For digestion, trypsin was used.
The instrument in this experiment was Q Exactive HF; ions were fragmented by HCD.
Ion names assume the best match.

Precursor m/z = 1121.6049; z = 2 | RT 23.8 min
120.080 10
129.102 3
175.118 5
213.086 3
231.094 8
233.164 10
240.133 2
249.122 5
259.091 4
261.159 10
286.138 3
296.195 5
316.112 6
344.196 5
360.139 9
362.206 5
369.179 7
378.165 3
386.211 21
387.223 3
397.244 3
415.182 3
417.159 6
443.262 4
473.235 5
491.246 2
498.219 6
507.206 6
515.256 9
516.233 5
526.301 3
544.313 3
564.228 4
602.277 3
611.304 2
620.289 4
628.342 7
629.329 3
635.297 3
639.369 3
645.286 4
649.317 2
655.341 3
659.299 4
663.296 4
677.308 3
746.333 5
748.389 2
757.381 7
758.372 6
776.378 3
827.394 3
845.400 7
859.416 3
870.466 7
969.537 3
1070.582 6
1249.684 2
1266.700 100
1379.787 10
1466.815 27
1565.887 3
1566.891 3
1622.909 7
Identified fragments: 175.118 -> y1 +R, 386.211 -> y3 +PN, 515.256 -> y4 +E, 628.342 -> y5 +I, 757.381 -> y6 +E, 870.466 -> y7 +I, 969.537 -> y8 +V, 1070.582 -> y9 +T, 1266.700 -> y11 +PV, 1379.787 -> y12 +I, 1466.815 -> y13 +S, 1565.887 -> y14 +V, 1622.909 -> y15 +G, 261.159 -> b2 +IF, 362.206 -> b3 +T, 491.246 -> b4 +E, 620.289 -> b5 +E, 677.308 -> b6 +G, 776.378 -> b7 +V, 1249.684 -> y11-NH3, 344.196 -> b3-H2O, 473.235 -> b4-H2O, 602.277 -> b5-H2O, 659.299 -> b6-H2O, 758.372 -> b7-H2O, 845.400 -> b8-H2O, 233.164 -> a2, 649.317 -> a6, 748.389 -> a7, 249.122 -> FT internal, 259.091 -> EE internal, 286.138 -> EGV internal, 316.112 -> EEG internal, 360.139 -> TEE internal, 378.165 -> FTE internal, 397.244 -> VSIP internal, 415.182 -> EEGV internal, 417.159 -> TEEG internal, 507.206 -> FTEE internal, 639.369 -> PVTVIE internal, 120.080 -> F immonium, 1566.891 -> y14 M+1
Proposed peptide: IFTEEGVSIPVTVIEIEPNR, probability 0.90
Modified residues: none
Chemical formula: C101H164N24O33
Mass error: +2.7 ppm
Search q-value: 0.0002
Measured neutral mass: 2241.195 Da
Stretches of unproven order: I1-F2, P10-V11, P18-N19